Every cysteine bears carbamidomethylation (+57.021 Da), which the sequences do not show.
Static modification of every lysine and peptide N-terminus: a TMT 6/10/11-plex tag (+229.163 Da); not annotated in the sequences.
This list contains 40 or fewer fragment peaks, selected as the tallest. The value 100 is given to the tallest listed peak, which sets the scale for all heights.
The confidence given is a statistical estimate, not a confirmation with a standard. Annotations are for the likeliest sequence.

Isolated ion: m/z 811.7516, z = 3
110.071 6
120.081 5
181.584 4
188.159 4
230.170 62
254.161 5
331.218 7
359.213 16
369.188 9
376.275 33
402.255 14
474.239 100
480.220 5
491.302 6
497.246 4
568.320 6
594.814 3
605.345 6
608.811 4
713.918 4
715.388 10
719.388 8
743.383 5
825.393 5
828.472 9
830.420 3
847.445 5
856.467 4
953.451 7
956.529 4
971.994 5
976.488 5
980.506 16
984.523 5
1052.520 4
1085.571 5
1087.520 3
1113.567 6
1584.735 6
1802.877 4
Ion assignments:
y1+	376.28
y2+	491.30
y3+	605.35
y4+	719.39
y5+	847.45
y6+	976.49
y14++	980.51
b1+	359.21
b2+	474.24
b8++	608.81
y5-NH3+	830.42
y7-NH3+	1087.52
b5-NH3+	825.39
b6-NH3+	953.45
b7-NH3+	1052.52
a1+	331.22
int. PR	254.16
int. DPR	369.19
int. PRDQ	497.25
int. PRDQVF	743.38
imm. F	120.08
cleaved tag	230.17
Interpretation: EDPRDQVFLQEQNNDK
Conf.: 99%
Formula: C98[13C]8H167N27[15N]2O36
Calculated monoisotopic mass: 2432.2338 Da
Error: -0.3 ppm
Matched intensity: 75%
Bond coverage: 9 of 15
From protein: SWIB/MDM2 domain-containing protein (PF3D7_0611400, C6KSV9)
Order not fixed by the main ion series: P3-F8, L9-Q10

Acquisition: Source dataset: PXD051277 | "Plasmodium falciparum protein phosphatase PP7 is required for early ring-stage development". The sample derives from Plasmodium falciparum 3D7. Experimental condition: strain: 3D7 DiCre PP7-HA:loxP; material: schizonts (saponin-lysed parasite pellet); medium: RPMI 1640 with Albumax II in human erythrocytes; extract: SMOAC phosphopeptide enrichment, basic reversed-phase fractionation; tmt channels: vehicle (DMSO) vs rapamycin-induced PP7 disruption, 5 each; fraction: fraction 4. Proteins were subjected to digestion with trypsin. Run on Orbitrap Eclipse, fragmented with HCD.